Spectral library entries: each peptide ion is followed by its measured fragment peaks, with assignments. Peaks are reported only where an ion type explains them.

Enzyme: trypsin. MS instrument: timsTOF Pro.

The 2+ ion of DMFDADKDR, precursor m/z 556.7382
394.144|5[b3] 400.232|5[y3-H2O] 418.241|52[y3]
533.269|22[y4] 604.304|55[y5] 701.323|7[y6-H2O]
702.303|31[y6-NH3] 719.332|98[y6] 848.387|17[y7-H2O]
866.398|100[y7]
Chance of being right: 0.99

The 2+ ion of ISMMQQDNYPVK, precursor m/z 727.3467
350.118|15[int(SMM)] 620.343|11[y5] 735.374|46[y6]
845.401|16[y7-H2O] 863.423|92[y7] 973.472|24[y8-H2O]
974.455|36[y8-NH3] 991.482|100[y8] 1122.521|72[y9]
1253.589|11[y10] 1340.599|21[y11]
Chance of being right: 0.99

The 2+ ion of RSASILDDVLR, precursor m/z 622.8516
387.272|4[y3] 502.296|6[y4] 613.849|4[precursor-H2O 2+]
617.325|2[y5] 726.374|2[b7-NH3] 730.414|2[y6]
743.403|5[b7] 841.403|2[b8-NH3] 858.436|9[b8]
957.495|4[b9] 1001.572|1[y9] 1244.694|100[precursor]
Chance of being right: 0.99

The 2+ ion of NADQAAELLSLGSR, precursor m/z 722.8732
319.174|13[y3] 429.173|14[b4] 432.258|9[y4]
483.179|13[b5-NH3] 500.218|15[b5] 519.287|59[y5]
554.220|12[b6-NH3] 632.373|83[y6] 700.290|36[b7]
745.456|40[y7] 813.373|21[b8] 874.496|86[y8]
945.533|100[y9] 998.570|10[y10-H2O] 1016.571|69[y10]
1127.604|30[y11-NH3] 1144.629|43[y11]
Chance of being right: 0.99